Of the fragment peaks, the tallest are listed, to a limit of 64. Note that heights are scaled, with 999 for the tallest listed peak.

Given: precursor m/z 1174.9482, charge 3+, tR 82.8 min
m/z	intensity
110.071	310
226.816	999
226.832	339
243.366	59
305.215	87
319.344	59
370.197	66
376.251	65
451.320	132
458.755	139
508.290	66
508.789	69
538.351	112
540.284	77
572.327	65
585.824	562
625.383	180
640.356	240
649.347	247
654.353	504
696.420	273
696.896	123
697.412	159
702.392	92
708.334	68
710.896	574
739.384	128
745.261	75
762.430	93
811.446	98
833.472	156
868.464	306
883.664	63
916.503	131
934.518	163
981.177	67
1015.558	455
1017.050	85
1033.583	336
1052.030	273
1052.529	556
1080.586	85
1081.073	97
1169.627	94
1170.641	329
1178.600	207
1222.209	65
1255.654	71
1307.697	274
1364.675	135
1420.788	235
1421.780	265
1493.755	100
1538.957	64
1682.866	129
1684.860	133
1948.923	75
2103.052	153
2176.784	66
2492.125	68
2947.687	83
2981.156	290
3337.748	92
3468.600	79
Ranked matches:
1) (tmtpro)-ATGDIATVHHLPPTLMAQWYFGDASSK(tmtpro) | 99%
Formula: C148[13C]14H246N36[15N]4O45S; Monoisotopic mass: 3521.8263 Da; Precursor error: -1.0 ppm; Precursor neutral mass: 3521.823 Da
Peaks accounted for: 110.071 (imm. H), 305.215 (whole tag), 376.251 (b1), 451.320 (y1), 538.351 (y2), 540.284 (internal-PPTLM), 585.824 (b9²⁺), 625.383 (y3), 649.347 (b4), 654.353 (b10²⁺), 696.420 (y4), 710.896 (b11²⁺), 762.430 (b5), 811.446 (y5), 833.472 (b6), 868.464 (y6), 916.503 (b7-H2O), 934.518 (b7), 1033.583 (b8), 1052.030 (y16²⁺), 1052.529 (y16²⁺ M+1), 1170.641 (b9), 1178.600 (y8), 1307.697 (b10), 1364.675 (y9), 1420.788 (b11), 1421.780 (b11 M+1), 2103.052 (y16)

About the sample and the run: The protein sample was treated with trypsin for digestion. Data were collected on Orbitrap Fusion Lumos.